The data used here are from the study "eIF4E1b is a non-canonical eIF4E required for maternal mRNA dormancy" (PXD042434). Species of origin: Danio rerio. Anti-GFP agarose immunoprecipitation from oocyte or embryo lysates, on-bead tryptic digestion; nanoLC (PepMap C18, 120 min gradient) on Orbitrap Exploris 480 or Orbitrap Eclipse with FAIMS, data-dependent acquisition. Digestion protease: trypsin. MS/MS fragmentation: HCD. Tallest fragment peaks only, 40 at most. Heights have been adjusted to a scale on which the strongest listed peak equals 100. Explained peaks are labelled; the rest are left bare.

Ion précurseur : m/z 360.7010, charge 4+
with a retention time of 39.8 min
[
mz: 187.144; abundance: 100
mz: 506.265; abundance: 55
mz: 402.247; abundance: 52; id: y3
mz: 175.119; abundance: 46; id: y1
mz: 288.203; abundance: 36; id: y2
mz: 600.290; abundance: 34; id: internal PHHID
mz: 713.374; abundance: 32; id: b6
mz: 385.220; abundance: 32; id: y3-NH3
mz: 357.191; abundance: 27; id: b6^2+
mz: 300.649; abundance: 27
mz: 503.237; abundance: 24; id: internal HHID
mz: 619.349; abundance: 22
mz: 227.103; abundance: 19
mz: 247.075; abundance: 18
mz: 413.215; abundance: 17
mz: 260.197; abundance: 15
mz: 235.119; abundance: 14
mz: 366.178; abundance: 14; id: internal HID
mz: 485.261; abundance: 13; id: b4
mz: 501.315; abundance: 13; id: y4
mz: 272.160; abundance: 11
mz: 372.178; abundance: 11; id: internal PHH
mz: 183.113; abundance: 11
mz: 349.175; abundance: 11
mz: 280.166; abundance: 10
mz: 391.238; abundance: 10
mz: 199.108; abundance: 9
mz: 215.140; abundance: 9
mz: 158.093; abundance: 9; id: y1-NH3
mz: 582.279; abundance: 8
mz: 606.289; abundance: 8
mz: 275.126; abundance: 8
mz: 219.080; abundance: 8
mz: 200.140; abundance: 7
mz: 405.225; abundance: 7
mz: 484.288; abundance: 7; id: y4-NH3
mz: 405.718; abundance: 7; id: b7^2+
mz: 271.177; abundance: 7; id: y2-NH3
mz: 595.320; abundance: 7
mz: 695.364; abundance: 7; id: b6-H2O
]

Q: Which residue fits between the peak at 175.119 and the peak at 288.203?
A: They sit 113.084 apart, and that matches leucine or isoleucine (L/I) (residue mass 113.084).

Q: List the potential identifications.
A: IPHHIDPEVNLR (prob. 98%)

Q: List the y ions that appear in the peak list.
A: y1, y2, y3 and y4.

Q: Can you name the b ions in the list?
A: b4, b6 and b7.

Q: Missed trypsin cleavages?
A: It has none.